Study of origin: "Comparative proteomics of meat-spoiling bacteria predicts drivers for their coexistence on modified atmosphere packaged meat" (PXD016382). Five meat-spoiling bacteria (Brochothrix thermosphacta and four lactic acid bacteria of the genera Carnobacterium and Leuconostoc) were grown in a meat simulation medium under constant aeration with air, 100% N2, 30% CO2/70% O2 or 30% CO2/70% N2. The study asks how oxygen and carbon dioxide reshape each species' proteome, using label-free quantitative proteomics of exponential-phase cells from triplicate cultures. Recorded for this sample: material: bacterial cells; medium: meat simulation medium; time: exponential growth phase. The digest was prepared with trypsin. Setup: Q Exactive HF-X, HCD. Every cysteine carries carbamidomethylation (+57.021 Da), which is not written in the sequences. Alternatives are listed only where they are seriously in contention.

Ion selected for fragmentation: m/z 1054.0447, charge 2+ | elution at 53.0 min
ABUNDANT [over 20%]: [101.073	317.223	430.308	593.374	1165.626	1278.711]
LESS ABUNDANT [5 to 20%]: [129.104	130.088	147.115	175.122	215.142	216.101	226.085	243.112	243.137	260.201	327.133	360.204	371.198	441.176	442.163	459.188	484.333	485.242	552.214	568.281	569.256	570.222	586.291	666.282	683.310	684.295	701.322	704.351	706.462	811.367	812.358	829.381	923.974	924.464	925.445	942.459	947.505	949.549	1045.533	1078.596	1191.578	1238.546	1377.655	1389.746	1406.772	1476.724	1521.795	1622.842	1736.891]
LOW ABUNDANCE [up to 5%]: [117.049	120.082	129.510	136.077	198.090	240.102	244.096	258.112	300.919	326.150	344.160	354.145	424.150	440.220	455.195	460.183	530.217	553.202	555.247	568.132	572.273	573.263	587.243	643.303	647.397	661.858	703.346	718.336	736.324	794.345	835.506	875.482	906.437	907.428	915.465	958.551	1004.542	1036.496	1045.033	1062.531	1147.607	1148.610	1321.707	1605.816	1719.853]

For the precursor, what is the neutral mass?
(m/z − 1.00728) × 2 = 2106.075 Da.

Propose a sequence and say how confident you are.
LEQNTDQISENELYLGLK, 99%

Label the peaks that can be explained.
ion	m/z
y10	1165.626
y3	317.223
y4	430.308
y11	1278.711
y5	593.374
imm(Q)	101.073
y13	1521.795
b2	243.137
b3	371.198
y9	1078.596
y8	949.549
y12	1406.772
y16-NH3^2	924.464
int QN	243.112
b6	701.322
a2	215.142
y14	1622.842
b6-H2O	683.310
y1	147.115
y16-H2O^2	923.974
y6	706.462
int QNTD	459.188
b5	586.291
b7	829.381
b4	485.242
b7-NH3	812.358
b8-NH3	925.445
b6-NH3	684.295
y15	1736.891
y12-NH3	1389.746
b8	942.459
b7-H2O	811.367
y1-H2O	129.104
y2	260.201
int NT	216.101
parent-NH3^2	1045.533
y1-NH3	130.088
b5-H2O	568.281
int EQ	258.112
int EQ-H2O	240.102
y7	835.506
y10-NH3	1148.610
int QNT	344.160
int QNT-H2O	326.150
imm(Y)	136.077
y10-H2O	1147.607
parent-H2O^2	1045.033
int DQ	244.096
y15-NH3	1719.853
int NT-H2O	198.090
y14-NH3	1605.816

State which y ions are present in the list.
y1, y2, y3, y4, y5, y6, y7, y8, y9, y10, y11, y12, y13, y14 and y15.

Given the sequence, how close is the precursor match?
Calculation gives m/z 1054.0313, hence an error of +12.7 ppm.

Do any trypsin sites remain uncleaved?
No, none.